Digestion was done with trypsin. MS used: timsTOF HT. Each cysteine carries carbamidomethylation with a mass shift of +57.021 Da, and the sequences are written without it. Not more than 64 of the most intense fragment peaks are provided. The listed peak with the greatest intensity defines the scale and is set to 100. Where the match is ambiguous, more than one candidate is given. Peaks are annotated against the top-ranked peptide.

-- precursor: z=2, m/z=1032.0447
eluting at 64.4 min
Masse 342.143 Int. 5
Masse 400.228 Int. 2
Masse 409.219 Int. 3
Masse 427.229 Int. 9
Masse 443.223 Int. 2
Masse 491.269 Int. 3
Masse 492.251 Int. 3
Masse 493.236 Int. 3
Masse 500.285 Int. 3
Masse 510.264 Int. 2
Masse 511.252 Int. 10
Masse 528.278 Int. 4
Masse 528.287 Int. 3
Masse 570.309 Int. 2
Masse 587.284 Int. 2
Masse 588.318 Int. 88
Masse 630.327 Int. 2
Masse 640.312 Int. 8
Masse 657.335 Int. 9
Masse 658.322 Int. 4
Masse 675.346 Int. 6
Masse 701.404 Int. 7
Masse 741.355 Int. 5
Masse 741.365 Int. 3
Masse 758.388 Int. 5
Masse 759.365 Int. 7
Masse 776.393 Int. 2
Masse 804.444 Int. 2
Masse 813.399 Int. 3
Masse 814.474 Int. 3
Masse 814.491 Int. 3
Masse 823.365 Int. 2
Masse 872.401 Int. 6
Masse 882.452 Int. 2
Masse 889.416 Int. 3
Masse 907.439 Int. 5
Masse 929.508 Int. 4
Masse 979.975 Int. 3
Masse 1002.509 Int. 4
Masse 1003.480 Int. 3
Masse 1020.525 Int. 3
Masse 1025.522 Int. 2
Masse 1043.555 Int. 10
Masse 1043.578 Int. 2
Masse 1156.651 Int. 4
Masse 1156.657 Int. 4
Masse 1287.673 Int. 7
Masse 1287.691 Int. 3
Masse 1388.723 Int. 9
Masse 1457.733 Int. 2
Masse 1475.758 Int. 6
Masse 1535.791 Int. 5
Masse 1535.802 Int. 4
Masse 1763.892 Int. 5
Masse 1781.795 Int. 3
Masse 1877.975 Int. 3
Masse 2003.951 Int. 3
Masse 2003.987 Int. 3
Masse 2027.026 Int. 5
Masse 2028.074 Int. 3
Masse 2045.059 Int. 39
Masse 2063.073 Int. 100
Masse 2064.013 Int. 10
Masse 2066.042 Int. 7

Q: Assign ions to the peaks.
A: 491.27 y4 | 588.32 y5 | 701.40 y6 | 814.49 y7 | 929.51 y8 | 1043.56 y9 | 1156.65 y10 | 1287.67 y11 | 1388.72 y12 | 1535.79 y13 | 1877.98 y16 | 427.23 b4 | 528.28 b5 | 675.35 b6 | 776.39 b7 | 907.44 b8 | 1020.53 b9 | 1475.76 b13 | 570.31 y10-NH3²⁺ | 409.22 b4-H2O | 510.26 b5-H2O | 511.25 b5-NH3 | 657.34 b6-H2O | 658.32 b6-NH3 | 758.39 b7-H2O | 759.37 b7-NH3 | 889.42 b8-H2O | 1002.51 b9-H2O | 1003.48 b9-NH3 | 1457.73 b13-H2O | 500.29 a5 | 2063.07 precursor

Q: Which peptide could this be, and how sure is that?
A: QGLQTFTMINDLIPNMVK
Chance of being right: 99%